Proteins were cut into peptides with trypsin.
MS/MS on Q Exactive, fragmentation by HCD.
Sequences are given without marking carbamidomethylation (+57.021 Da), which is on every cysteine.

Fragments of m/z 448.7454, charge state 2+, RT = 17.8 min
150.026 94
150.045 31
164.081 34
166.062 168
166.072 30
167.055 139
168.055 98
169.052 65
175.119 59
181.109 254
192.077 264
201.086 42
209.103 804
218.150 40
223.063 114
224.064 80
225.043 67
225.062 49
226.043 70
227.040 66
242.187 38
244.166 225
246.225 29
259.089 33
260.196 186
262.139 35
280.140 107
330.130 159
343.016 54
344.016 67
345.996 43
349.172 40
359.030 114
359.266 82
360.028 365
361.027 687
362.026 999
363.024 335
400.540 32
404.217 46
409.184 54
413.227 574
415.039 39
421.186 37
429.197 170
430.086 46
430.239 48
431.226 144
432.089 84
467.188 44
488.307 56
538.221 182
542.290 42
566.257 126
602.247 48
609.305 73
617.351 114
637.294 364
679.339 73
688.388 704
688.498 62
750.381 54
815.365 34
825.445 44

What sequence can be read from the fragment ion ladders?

Precursor m/z 448.7454, charge 2+, neutral mass 895.476 Da.

y series | from C-terminus | start H2O + H+ (19.018):
y2 260.196: +241.178 = possibly K + L/I
y3 359.266: +99.070 = V
y4 488.307: +129.041 = E
y5 617.351: +129.044 = E
y6 688.388: +71.037 = A
y7 825.445: +137.057 = H
The last y ion falls 71.04 short of MH+, which corresponds to A

b-ion series, N-terminus onward, starting at 1.007 (a proton):
b2 209.103: +208.096 = possibly A + H
b3 280.140: +71.037 = A
b4 409.184: +129.044 = E
b5 538.221: +129.037 = E
b6 637.294: +99.073 = V
b7 750.381: +113.087 = L/I
Remaining mass between the last b ion and MH+ - H2O: 128.09 = K

So the match is AHAEEVIK, and its mass works out to 895.476 Da. Note that the steps do not separate L from I.

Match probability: 0.99
Matched peaks:
- 260.196: y2
- 359.266: y3
- 488.307: y4
- 617.351: y5
- 688.388: y6
- 825.445: y7
- 413.227: y7²⁺
- 209.103: b2
- 280.140: b3
- 409.184: b4
- 538.221: b5
- 637.294: b6
- 750.381: b7
- 242.187: y2-H2O
- 404.217: y7-H2O²⁺
- 181.109: a2
- 330.130: int. AEE
- 429.197: int. AEEV
- 467.188: int. HAEE